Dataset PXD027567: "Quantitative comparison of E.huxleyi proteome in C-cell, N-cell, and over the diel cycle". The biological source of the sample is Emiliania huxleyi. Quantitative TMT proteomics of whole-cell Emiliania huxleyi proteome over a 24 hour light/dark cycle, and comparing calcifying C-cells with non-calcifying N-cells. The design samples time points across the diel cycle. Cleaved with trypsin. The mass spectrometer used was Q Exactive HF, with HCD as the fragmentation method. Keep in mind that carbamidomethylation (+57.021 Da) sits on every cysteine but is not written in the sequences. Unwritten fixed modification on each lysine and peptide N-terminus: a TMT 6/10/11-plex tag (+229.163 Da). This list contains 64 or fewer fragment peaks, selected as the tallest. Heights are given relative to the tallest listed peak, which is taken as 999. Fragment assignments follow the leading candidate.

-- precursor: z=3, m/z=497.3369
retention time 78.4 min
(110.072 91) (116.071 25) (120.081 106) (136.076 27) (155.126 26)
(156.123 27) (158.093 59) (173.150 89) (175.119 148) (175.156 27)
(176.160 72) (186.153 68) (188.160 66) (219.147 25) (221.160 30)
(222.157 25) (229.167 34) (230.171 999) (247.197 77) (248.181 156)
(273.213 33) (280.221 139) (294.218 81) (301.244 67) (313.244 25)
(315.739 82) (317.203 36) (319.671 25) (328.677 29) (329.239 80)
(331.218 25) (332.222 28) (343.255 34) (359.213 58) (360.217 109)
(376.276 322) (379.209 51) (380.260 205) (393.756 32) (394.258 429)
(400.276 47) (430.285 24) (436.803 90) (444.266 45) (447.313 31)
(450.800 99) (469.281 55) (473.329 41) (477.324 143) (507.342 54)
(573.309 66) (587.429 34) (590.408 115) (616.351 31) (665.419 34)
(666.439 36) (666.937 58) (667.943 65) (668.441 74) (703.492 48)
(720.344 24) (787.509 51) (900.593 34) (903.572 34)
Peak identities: y1 +K = 376.276 | y2 +T = 477.324 | y3 +L = 590.408 | y4 +I = 703.492 | y6 +AE = 903.572 | b1 +K = 587.429 | b1 2+ = 294.218 | b3 +AE = 787.509 | b3 2+ = 394.258 | b4 +I = 900.593 | b4 2+ = 450.800 | b5 2+ +L = 507.342 | tag ion = 230.171
Peptide candidates:
1. KAEILTK (99%)
Modifications: only the fixed ones; Elemental formula: C60[13C]12H127N12[15N]3O17; Monoisotopic mass: 1488.9848 Da; Error: +2.7 ppm; Matched intensity: 45%; Cleavages seen: 5 of 6